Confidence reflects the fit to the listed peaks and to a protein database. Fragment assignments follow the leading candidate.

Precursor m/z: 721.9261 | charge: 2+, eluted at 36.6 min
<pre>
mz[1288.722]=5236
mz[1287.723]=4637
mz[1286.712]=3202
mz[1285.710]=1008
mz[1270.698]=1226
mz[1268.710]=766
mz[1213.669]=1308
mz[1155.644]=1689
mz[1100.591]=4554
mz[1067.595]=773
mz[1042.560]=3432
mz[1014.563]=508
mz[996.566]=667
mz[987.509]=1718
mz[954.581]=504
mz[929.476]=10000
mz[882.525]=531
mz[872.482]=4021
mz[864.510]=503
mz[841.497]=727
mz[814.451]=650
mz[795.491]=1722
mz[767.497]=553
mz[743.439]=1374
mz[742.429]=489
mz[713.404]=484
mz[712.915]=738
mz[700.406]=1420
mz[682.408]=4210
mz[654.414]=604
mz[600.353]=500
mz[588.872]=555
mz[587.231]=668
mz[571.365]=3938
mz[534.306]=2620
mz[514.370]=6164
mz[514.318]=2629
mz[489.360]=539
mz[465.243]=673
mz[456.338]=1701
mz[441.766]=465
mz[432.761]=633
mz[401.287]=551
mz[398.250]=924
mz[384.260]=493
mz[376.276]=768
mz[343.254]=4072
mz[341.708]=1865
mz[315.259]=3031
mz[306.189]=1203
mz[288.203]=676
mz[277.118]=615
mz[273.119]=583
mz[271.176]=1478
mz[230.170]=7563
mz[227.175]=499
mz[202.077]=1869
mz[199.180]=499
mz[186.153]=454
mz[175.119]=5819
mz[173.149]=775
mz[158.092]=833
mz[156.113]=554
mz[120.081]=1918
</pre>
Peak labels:
| m/z | ion |
|---|---|
| 175.119 | y1+ |
| 288.203 | y2+ |
| 401.287 | y3+ |
| 514.370 | y4+ |
| 743.439 | y6+ |
| 872.482 | y7+ |
| 987.509 | y8+ |
| 1100.591 | y9+ |
| 343.254 | b1+ |
| 456.338 | b2+ |
| 571.365 | b3+ |
| 700.406 | b4+ |
| 814.451 | b5+ |
| 929.476 | b6+ |
| 1042.560 | b7+ |
| 1155.644 | b8+ |
| 158.092 | y1-NH3+ |
| 271.176 | y2-NH3+ |
| 384.260 | y3-NH3+ |
| 315.259 | a1+ |
| 1014.563 | a7+ |
| 712.915 | prec-H2O++ |
| 713.404 | prec-NH3++ |
| 199.180 | int(II-CO) |
| 227.175 | int(II) |
| 230.170 | tag ion |
Rank 1: (+229.16)-ILDENDIILR
Match probability: 0.99
Mods: a TMT 6/10/11-plex tag on the N-terminus; Monoisotopic mass: 1441.8343 Da; Precursor error: +2.3 ppm; Share of listed intensity explained: 58%; Bond coverage: 9 of 9; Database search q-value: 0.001; Protein: Glutathione-dependent formaldehyde dehydrogenase (EU348_10755, A0A411DMQ7); Precursor neutral mass: 1441.838 Da; Residues the ladder does not order: none

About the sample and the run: Source species: Chryseobacterium sp. P567. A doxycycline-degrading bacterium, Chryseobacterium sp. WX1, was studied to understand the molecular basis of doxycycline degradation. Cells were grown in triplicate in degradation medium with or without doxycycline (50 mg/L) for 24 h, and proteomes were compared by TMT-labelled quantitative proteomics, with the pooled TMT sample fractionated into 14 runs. Experimental condition: strain: WX1; material: cells; time: 24 h; medium: doxycycline degradation medium. Enzyme used for proteolysis: trypsin. The spectra come from Orbitrap Exploris 480, and fragmentation was by HCD.